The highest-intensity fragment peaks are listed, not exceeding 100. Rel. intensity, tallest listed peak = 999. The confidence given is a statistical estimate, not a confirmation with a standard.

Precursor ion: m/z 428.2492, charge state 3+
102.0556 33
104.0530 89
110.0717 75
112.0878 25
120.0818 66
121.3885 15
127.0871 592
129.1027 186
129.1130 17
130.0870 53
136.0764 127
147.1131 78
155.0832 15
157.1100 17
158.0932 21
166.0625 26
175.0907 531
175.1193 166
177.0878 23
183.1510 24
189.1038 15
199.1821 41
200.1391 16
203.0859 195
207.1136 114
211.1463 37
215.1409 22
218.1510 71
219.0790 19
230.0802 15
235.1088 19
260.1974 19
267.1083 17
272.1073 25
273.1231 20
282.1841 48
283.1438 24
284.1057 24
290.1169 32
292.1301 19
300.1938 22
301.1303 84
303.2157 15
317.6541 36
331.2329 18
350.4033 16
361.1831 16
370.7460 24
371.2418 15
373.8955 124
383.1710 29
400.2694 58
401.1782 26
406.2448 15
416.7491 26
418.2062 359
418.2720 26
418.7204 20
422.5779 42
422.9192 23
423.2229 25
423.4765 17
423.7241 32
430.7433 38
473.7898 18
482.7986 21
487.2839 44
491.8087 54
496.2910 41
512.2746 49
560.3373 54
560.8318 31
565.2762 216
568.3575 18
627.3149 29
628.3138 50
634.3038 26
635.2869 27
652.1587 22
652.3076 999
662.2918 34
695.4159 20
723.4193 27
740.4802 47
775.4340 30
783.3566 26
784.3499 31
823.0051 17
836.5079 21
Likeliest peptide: YHEIPRAGVLK [0.90]
Calculated mass: 1281.7194 Da
Backbone bonds with an ion: 5 of 10
Protein match: Sulfite reductase (NADPH) (DEACI_0669, A0A8S0X3E4)
Neutral mass: 1281.726 Da
Fragment annotation: y1 (147.11), y2 (260.20), y7 (740.48), y7^2 (370.75), y9^2 (491.81), y10^2 (560.34), y10^3 (373.90), b2 (301.13), b9^2 (512.27), y1-H2O (129.10), y1-NH3 (130.09), y9-H2O^2 (482.80), prec-NH3^3 (422.58), immonium E (102.06), immonium H (110.07), immonium R-NH3 (112.09), immonium R (129.11), immonium Y (136.08)
Looks chimeric with: AMSFGADR, charge 2, m/z 427.70; its peaks: y1 (175.12), b2 (203.09), b3 (290.12), y3 (361.18), y4 (418.21), y5 (565.28), y6 (652.31)

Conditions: organism=Acididesulfobacillus acetoxydans. Conditions of this sample: strain: DSM 29876; material: cells; medium: anoxic basal medium with glycerol and yeast extract; time: mid-exponential phase; treatment: sulfate as electron acceptor (20 mM sulfate). Digestion protease: trypsin. Data were collected with HCD fragmentation on Orbitrap Exploris 480.